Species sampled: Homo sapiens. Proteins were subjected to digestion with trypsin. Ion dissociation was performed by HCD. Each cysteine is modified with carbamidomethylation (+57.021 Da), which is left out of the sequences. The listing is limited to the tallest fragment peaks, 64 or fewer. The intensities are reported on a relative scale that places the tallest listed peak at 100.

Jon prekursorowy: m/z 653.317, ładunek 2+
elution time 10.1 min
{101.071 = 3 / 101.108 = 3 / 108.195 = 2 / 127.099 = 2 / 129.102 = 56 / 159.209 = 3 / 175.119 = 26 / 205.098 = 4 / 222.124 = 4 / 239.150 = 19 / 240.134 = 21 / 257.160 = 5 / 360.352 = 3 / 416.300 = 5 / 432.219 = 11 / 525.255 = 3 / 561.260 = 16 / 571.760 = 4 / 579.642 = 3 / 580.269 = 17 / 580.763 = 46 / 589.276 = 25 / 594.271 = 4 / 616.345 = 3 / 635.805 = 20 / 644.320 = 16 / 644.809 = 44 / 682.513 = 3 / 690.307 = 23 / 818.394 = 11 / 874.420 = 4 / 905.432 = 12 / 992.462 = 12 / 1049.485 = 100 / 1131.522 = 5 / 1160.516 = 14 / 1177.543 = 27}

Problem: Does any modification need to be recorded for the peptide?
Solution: No, nothing to report.

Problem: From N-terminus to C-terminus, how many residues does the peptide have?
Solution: Number of residues: 11.

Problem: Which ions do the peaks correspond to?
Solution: y1 +R 175.119 | y3 +QE 432.219 | y4 +E 561.260 | y5 +E 690.307 | y6 +K 818.394 | y7 +S 905.432 | y8 +S 992.462 | y9 +G 1049.485 | y9^2+ 525.255 | y10 +Q 1177.543 | y10^2+ 589.276 | b2 +KQ 257.160 | b6 616.345 | b8 +EE 874.420 | b10 +QE 1131.522 | y10-17 1160.516 | y10-18^2+ 580.269 | y10-17^2+ 580.763 | b2-18 239.150 | b2-17 240.134 | a1 101.108 | precursor-18^2+ 644.320 | precursor-17^2+ 644.809 | immonium Q 101.071

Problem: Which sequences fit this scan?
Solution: KQGSSKEEQER (fairly high)

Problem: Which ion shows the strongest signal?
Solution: The peak at m/z 1049.485 belongs to y9, i.e. the last 9 residues (GSSKEEQER), charge 1+.